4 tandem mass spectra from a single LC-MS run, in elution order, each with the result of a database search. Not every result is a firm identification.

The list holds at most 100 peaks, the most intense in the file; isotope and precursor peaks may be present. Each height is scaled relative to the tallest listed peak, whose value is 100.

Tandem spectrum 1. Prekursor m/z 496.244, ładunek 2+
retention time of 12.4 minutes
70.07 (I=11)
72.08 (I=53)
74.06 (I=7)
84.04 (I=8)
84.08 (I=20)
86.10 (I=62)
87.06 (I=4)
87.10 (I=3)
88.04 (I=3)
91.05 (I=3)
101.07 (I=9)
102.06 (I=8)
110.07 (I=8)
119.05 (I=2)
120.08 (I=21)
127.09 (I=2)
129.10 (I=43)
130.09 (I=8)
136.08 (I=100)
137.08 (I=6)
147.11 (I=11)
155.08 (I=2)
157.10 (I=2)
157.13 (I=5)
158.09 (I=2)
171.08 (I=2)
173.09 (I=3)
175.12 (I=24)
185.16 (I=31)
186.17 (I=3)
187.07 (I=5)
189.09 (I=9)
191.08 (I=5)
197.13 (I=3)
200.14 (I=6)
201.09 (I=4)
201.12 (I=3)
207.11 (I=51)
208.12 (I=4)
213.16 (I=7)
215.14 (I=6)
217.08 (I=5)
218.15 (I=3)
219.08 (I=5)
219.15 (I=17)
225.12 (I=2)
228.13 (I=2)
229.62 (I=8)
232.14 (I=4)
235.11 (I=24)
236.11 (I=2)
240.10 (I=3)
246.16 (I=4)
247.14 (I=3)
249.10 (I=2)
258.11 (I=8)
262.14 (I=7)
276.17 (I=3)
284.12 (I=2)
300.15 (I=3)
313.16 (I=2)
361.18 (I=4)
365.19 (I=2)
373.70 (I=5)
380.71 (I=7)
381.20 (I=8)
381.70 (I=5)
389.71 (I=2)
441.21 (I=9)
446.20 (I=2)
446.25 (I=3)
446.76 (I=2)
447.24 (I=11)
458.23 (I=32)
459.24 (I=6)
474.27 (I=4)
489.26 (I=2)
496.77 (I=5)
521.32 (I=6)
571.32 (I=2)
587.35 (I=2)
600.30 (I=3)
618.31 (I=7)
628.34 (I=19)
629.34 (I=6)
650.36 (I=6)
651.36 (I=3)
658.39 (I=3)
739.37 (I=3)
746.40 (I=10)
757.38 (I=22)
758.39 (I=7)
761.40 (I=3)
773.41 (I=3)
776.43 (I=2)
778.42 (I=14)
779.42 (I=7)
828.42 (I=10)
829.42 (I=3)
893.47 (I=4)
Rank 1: YAEGLPGER
Confidence: 0.98
Measured neutral mass: 990.473 Da
Ions assigned: 175.12 y1, 361.18 y3, 458.23 y4, 229.62 y4^2, 571.32 y5, 628.34 y6, 757.38 y7, 828.42 y8, 235.11 b2, 158.09 y1-17, 441.21 y4-17, 739.37 y7-18, 207.11 a2, 127.09 PG-28 internal, 155.08 PG internal, 173.09 AE-28 internal, 187.07 EG internal, 201.09 AE internal, 240.10 AEG-18 internal, 258.11 AEG internal, 284.12 PGE internal, 300.15 EGL internal, 70.07 immonium P, 84.04 immonium E-18, 86.10 immonium L/I, 102.06 immonium E, 136.08 immonium Y, 87.10 immonium L/I+i, 137.08 immonium Y+i, 208.12 a2+i, 236.11 b2+i, 459.24 y4+i, 629.34 y6+i, 758.39 y7+i, 829.42 y8+i
Probably mixed in: VFKEQVDK [z=2] - 147.11 y1, 247.14 b2, 262.14 y2, 489.26 y4, 618.31 y5, 746.40 y6, 893.47 y7

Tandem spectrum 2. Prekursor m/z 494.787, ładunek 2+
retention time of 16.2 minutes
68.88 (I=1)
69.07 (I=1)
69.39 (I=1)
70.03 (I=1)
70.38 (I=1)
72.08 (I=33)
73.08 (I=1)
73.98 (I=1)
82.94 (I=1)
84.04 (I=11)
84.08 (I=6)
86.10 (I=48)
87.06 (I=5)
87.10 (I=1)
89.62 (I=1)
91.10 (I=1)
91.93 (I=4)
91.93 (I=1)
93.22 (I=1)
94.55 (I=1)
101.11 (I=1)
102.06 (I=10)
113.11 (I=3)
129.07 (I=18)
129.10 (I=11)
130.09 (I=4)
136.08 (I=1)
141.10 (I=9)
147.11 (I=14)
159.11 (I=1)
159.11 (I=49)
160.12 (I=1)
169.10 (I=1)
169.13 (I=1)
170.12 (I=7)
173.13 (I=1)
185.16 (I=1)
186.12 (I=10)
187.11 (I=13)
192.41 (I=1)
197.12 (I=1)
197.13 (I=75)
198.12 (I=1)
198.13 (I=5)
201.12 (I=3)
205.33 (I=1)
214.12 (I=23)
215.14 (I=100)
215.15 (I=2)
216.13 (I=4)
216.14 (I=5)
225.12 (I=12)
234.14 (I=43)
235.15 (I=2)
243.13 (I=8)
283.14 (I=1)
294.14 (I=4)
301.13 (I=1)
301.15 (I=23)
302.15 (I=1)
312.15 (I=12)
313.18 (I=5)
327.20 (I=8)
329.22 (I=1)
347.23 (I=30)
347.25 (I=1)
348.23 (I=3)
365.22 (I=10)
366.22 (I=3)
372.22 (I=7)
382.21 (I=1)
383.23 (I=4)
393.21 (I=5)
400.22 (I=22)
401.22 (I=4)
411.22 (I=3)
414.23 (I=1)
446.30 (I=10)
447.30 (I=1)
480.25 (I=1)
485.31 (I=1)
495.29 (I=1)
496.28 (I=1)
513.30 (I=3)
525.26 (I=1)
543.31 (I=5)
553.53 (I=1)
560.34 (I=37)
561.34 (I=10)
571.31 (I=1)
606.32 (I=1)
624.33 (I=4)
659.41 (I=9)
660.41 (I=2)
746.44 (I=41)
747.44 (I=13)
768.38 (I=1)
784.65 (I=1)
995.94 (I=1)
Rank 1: EISVNVISK
Confidence: 0.99
Measured neutral mass: 987.559 Da
Ions assigned: 147.11 y1, 234.14 y2, 347.23 y3, 446.30 y4, 560.34 y5, 659.41 y6, 746.44 y7, 243.13 b2, 129.10 y1-18, 130.09 y1-17, 216.13 y2-18, 329.22 y3-18, 543.31 y5-17, 225.12 b2-18, 312.15 b3-18, 411.22 b4-18, 525.26 b5-18, 624.33 b6-18, 102.06 a1, 215.14 a2, 159.11 SV-28 internal, 169.10 SV-18 internal, 173.13 IS-28 internal, 186.12 VN-28 internal, 187.11 SV internal, 201.12 IS internal, 214.12 VN internal, 283.14 SVN-18 internal, 301.15 SVN internal, 313.18 VNV internal, 327.20 NVI internal, 400.22 SVNV internal, 414.23 ISVN internal, 72.08 immonium V, 84.04 immonium E-18, 84.08 immonium K-17, 86.10 immonium L/I, 87.06 immonium N, 101.11 immonium K, 73.08 immonium V+i, 87.10 immonium L/I+i, 160.12 SV-28 internal+i, 216.14 a2+i, 235.15 y2+i, 302.15 SVN internal+i, 348.23 y3+i, 401.22 SVNV internal+i, 447.30 y4+i, 561.34 y5+i, 660.41 y6+i, 747.44 y7+i

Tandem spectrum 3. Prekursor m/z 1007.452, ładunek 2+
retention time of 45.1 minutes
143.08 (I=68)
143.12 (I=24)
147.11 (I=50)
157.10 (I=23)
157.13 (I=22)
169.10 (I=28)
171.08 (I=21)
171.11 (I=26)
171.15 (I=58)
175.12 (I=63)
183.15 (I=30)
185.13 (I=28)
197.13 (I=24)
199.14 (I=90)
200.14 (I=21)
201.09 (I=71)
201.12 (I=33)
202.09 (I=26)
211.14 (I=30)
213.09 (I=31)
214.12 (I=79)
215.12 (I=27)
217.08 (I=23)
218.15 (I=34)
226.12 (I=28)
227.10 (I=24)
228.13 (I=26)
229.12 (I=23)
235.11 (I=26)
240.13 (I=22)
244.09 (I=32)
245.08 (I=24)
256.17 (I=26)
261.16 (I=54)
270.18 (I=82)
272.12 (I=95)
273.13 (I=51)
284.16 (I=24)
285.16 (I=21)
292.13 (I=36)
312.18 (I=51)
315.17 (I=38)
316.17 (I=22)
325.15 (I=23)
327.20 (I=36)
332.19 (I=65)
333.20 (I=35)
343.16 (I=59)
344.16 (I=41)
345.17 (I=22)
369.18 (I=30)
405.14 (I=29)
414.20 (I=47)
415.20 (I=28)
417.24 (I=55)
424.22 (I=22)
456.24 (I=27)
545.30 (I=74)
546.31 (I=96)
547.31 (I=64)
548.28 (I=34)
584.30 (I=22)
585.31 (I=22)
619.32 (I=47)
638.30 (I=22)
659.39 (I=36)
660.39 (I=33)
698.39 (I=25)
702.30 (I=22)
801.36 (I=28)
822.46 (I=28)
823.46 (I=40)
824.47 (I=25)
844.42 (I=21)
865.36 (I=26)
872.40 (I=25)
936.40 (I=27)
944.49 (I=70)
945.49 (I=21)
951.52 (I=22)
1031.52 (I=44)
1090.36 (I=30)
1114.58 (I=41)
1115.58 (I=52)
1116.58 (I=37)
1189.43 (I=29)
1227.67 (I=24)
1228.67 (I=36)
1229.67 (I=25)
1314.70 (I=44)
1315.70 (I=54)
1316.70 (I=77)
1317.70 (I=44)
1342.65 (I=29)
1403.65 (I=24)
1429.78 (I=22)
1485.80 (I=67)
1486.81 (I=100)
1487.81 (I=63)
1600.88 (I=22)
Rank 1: unknown
Measured neutral mass: 2012.889 Da

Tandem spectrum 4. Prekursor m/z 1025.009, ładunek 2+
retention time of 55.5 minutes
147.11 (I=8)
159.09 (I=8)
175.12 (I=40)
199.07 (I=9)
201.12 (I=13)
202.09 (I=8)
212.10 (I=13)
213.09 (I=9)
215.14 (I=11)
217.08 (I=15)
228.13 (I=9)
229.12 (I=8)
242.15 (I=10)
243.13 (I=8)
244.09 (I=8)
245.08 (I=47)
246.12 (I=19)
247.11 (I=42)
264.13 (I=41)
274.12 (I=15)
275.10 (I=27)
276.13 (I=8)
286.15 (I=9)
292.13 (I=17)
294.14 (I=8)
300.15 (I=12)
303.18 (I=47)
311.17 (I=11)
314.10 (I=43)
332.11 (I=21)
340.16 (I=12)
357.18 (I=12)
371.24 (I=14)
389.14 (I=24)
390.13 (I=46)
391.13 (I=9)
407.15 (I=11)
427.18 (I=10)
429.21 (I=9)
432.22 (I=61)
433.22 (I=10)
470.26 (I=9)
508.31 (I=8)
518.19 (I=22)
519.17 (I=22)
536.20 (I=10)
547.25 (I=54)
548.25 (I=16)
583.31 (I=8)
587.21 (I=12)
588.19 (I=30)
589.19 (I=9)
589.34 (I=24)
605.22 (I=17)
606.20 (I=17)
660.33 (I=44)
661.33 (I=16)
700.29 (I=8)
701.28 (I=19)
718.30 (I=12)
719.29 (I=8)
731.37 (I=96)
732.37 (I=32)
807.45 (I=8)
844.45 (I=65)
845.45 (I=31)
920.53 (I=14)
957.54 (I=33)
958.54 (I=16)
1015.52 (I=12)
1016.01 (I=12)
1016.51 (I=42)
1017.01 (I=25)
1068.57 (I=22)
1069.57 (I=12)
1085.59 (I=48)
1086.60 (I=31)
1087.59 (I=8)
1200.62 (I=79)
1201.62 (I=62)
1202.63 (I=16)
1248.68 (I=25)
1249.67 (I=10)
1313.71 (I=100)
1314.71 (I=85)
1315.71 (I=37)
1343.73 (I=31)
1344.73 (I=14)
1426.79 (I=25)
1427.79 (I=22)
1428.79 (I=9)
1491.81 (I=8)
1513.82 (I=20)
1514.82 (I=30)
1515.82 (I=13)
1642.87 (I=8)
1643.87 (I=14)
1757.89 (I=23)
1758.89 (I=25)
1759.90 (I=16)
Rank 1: unassigned
Measured neutral mass: 2048.003 Da

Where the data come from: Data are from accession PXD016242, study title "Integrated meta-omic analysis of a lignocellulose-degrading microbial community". Experimental condition: organism: SEM1b microbial consortium (Ruminiclostridium thermocellum, Coprothermobacter proteolyticus, Methanothermobacter thermautotrophicus and others); material: cells from culture; medium: spruce cellulose medium; time: 18 h. The enzyme used for digestion was trypsin. Which instrument and fragmentation? Q Exactive and HCD.